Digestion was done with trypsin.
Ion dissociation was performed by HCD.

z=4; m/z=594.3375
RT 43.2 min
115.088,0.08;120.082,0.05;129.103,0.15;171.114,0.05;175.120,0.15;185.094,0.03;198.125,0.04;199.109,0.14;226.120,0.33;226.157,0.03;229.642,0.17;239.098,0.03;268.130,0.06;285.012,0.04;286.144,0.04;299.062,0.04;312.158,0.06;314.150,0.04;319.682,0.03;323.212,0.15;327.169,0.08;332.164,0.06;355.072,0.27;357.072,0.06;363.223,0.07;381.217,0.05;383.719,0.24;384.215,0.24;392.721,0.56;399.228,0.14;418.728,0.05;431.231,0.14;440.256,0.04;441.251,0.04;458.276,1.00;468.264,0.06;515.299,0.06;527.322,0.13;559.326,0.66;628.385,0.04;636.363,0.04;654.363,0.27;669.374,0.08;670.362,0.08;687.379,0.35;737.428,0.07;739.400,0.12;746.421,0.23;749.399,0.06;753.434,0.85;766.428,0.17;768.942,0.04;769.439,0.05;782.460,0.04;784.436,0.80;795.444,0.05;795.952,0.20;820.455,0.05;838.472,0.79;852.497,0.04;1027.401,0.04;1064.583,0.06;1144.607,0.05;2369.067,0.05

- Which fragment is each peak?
  - F immonium, 120.08
- a2, 171.11
- y1, 175.12
- internal-PS, 185.09
- internal-PQ-CO, 198.13
- b2, 199.11
- internal-PQ, 226.12
- internal-KP, 226.16
- y4++, 229.64
- b3-H2O, 268.13
- b3, 286.14
- internal-PDV, 312.16
- internal-PSF-H2O, 314.15
- internal-PPK, 323.21
- internal-PQT, 327.17
- internal-PSF, 332.16
- b4-H2O, 381.22
- y7-H2O++, 383.72
- y7-NH3++, 384.22
- y7++, 392.72
- b4, 399.23
- internal-PSFV, 431.23
- internal-KPDV, 440.26
- y4-NH3, 441.25
- y4, 458.28
- b9++, 468.26
- b5, 527.32
- y5, 559.33
- internal-PPKPSF, 654.36
- y6-H2O, 669.37
- y6-NH3, 670.36
- y6, 687.38
- b7, 739.40
- b14++, 746.42
- y7-H2O, 766.43
- y14++, 768.94
- y14++ isotope, 769.44
- y7, 784.44
- b15++, 795.95
- b8-H2O, 820.46
- b8, 838.47

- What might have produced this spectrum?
  TPSLKPDVPPKPSFVPQTPSVR
Probability: 0.99
Close rivals: -

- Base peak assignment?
  m/z 458.276 represents y4, namely the last 4 residues (PSVR), charge 1+.

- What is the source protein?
  Semaphorin-6D (SEMA6D, Q8NFY4), residues 1045 to 1066.

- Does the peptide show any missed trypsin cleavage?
  It has none.